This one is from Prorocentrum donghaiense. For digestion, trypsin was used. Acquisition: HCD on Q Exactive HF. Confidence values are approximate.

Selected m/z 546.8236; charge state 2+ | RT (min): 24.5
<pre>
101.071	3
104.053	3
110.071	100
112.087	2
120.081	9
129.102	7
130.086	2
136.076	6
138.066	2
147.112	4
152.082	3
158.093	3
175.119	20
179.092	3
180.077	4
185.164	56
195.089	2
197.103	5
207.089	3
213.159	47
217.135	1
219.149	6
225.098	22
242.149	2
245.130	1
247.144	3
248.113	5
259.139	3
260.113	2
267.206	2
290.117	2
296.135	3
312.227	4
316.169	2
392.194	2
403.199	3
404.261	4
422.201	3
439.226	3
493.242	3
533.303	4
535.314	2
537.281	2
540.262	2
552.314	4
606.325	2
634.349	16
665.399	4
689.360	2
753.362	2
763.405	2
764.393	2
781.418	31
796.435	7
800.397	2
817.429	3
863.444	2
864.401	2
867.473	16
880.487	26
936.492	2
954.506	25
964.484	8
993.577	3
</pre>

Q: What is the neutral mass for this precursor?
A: 1091.633 Da; that is (m/z − 1.00728) times 2.

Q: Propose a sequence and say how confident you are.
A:
1. VLVFTETKR (99%)

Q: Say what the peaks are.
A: {"112.087": "imm(R-NH3)", "120.081": "imm(F)", "158.093": "y1-NH3", "175.119": "y1", "185.164": "a2", "213.159": "b2", "219.149": "internal VF-CO", "247.144": "internal VF", "312.227": "b3", "404.261": "y3", "533.303": "y4", "634.349": "y5", "763.405": "y6-H2O", "764.393": "y6-NH3", "781.418": "y6", "880.487": "y7", "993.577": "y8"}